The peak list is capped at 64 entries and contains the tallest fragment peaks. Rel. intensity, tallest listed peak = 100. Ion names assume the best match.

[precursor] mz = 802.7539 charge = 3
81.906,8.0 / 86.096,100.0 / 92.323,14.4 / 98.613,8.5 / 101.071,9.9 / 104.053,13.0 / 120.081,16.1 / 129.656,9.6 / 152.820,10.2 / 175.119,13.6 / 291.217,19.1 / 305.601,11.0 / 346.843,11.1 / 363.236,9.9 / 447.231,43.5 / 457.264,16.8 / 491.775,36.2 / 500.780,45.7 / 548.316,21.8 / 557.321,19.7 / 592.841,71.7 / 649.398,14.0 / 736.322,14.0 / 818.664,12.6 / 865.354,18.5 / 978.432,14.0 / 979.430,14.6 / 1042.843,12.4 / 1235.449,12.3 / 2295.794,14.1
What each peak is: 175.119 -> y1; 447.231 -> y4; 736.322 -> y7; 457.264 -> b6++; 500.780 -> b7++; 557.321 -> b8++; 592.841 -> b9++; 491.775 -> b7-H2O++; 548.316 -> b8-H2O++; 86.096 -> immonium L/I; 101.071 -> immonium Q; 104.053 -> immonium M
Match: [iTRAQ4plex]-REEILQSLALMLESSDGSQR, 0.90
PTMs: an iTRAQ 4-plex tag on the N-terminus; Chemical formula: C97[13C]3H172N29[15N]O36S; Precursor error: +2.3 ppm; Matched intensity: 64%; Cleavages seen: 7 of 19; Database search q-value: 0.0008; Precursor neutral mass: 2405.240 Da

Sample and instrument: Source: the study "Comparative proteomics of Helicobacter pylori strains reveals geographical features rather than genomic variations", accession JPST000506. The sample: organism: Helicobacter pylori. Peptides were produced with trypsin as the protease.